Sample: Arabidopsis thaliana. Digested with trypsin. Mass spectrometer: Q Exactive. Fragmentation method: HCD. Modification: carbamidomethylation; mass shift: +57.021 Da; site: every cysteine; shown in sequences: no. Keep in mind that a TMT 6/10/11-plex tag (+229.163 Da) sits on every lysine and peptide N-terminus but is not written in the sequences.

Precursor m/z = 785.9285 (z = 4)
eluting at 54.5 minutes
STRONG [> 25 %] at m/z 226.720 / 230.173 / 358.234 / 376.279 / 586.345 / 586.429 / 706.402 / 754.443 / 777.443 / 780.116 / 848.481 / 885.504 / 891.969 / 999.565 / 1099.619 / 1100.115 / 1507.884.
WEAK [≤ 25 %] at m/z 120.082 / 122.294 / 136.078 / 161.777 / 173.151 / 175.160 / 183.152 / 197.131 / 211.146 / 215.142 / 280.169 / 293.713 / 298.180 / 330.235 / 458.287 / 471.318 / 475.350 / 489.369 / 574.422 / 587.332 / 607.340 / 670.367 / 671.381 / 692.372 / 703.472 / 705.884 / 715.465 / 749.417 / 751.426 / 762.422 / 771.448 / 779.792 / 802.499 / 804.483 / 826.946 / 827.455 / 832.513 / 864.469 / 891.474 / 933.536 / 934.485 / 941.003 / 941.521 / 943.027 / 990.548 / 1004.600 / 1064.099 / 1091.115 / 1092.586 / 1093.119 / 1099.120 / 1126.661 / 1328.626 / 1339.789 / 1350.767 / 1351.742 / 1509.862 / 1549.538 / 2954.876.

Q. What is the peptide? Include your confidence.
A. TEFVASM(ox)SDDLLTPVTLAAMSEPLK
How sure: 98%
Not ruled out: none in contention

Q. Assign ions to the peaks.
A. 376.279 y1, 489.369 y2, 586.429 y3, 293.713 y3 2+, 715.465 y4, 358.234 y4 2+, 802.499 y5, 933.536 y6, 1004.600 y7, 607.340 b3, 706.402 b4, 777.443 b5, 864.469 b6, 1328.626 b10, 586.345 y9-NH3 2+, 280.169 internal TPV-H2O, 298.180 internal TPV, 120.082 immonium F, 230.173 tag ion

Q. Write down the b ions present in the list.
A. b3, b4, b5, b6 and b10.

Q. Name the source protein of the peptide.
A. Cysteine--tRNA ligase, chloroplastic/mitochondrial (SYCO, F4IPY2), residues 417 to 441 (shared; other genes: 1).

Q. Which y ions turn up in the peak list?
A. y1, y2, y3, y4, y5, y6 and y7.